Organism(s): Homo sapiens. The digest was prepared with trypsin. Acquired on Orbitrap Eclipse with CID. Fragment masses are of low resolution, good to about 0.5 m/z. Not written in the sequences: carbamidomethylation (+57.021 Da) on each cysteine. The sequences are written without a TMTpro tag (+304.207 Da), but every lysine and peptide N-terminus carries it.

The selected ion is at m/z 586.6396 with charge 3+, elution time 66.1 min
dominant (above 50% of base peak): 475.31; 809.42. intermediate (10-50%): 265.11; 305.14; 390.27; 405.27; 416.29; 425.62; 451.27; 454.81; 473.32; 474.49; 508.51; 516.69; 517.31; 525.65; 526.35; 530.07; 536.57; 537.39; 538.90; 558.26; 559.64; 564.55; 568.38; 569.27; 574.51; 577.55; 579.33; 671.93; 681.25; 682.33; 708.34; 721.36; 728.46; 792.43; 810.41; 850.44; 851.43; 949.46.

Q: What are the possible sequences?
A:
1. DFDPAVTEYIQR, 0.99

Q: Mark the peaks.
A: 416.29 [y3] | 579.33 [y4] | 708.34 [y5] | 809.42 [y6] | 405.27 [y6^2] | 454.81 [y7^2] | 538.90 [y9^2] | 682.33 [b3] | 850.44 [b5] | 949.46 [b6] | 475.31 [b6^2] | 525.65 [b7^2] | 671.93 [b9^2] | 728.46 [b10^2] | 516.69 [b7-18^2] | 792.43 [b11^2 or y6-17] | 810.41 [y6+i] | 851.43 [b5+i]